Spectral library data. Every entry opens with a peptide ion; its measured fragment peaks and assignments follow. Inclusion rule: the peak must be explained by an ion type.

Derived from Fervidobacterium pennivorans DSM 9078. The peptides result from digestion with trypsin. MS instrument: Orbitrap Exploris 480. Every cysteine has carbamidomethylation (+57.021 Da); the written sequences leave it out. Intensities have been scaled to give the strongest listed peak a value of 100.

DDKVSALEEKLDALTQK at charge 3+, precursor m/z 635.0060
129.102 100 y1-H2O
130.086 9 y1-NH3
147.113 17 y1
203.066 4 a2
231.061 4 b2
257.161 6 y2-H2O
258.144 12 y2-NH3
275.172 6 y2
341.143 5 b3-H2O
359.153 4 b3
376.220 11 y3
440.215 6 b4-H2O
458.226 12 b4
458.777 4 y8++
523.297 3 y9++
560.339 8 y5
596.664 4 y16+++
616.292 6 b6
644.355 4 y11++
672.341 3 b12++
675.364 16 y6
679.882 5 y12++
714.396 5 y13-H2O++
723.396 18 y13++
729.374 6 b7
764.423 4 y14-NH3++
771.426 4 y7-NH3
772.931 12 y14++
788.446 19 y7
858.423 4 b8
916.543 6 y8
987.470 5 b9
1045.591 4 y9
1174.628 6 y10
Certainty: 0.99

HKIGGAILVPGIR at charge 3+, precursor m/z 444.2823
175.119 22 y1
221.642 33 y4++
254.150 73 internal-VPG
266.160 7 b2
268.167 4 internal-PGI
288.203 10 y2
339.208 14 b7++
345.226 8 y3
425.250 14 y4-NH3
442.277 100 y4
541.348 25 y5
564.325 16 b6
649.415 6 a7
654.430 21 y6
677.409 30 b7
790.496 13 b8
871.556 5 b9-H2O
Certainty: 0.99

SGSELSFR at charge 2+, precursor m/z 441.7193
120.081 96 imm F
127.050 5 b2-H2O
145.061 72 b2
158.092 11 y1-NH3
175.119 73 y1
214.083 19 b3-H2O
232.093 16 b3
305.161 10 y2-NH3
322.187 11 y2
343.124 15 b4-H2O
389.199 8 y7-H2O++
392.191 7 y3-NH3
409.219 77 y3
432.719 5 precursor-H2O++
505.279 6 y4-NH3
522.302 100 y4
633.329 13 y5-H2O
634.323 7 y5-NH3
651.344 48 y5
738.375 46 y6
795.401 24 y7
Certainty: 0.99